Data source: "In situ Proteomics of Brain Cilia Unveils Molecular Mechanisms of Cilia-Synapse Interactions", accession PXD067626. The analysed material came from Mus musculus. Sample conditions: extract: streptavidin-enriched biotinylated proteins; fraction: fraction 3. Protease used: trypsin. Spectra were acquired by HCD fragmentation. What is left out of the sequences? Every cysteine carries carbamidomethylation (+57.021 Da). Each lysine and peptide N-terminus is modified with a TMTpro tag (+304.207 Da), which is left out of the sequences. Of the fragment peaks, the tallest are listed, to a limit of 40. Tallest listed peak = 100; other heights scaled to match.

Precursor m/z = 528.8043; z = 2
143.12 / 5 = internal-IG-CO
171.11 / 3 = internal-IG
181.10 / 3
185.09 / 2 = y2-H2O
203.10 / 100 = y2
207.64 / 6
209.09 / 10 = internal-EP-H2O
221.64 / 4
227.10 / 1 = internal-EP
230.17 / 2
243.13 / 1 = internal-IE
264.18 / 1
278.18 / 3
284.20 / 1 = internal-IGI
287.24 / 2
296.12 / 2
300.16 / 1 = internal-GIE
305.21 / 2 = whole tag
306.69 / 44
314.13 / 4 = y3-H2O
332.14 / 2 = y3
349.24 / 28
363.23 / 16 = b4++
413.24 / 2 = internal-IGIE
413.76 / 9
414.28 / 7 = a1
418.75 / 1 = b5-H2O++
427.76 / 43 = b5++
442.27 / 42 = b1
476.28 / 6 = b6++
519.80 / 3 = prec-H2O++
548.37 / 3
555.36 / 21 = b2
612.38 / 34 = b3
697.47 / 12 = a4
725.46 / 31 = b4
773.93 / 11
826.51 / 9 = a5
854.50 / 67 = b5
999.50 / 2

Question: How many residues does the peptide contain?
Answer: Number of residues: 7.

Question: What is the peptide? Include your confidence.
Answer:
  HIGIEPS (prob. 99%)